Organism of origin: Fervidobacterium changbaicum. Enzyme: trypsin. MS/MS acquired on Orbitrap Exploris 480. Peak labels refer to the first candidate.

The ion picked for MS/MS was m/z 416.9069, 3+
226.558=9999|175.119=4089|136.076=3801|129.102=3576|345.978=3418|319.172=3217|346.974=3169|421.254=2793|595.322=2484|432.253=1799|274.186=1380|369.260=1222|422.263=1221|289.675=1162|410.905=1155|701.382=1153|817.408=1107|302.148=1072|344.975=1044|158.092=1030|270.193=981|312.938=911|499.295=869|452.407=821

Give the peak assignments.
ion	m/z
y(1)-NH3	158.092
y(1)	175.119
b(2)	270.193
y(2)	274.186
b(3)	369.260
precursor-H2O+++	410.905
y(3)	421.254

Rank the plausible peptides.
{"RIVESDKFVR": "99%"}

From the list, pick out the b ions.
b2 and b3.

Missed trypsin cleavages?
Total missed: 2 (after R1 and K7).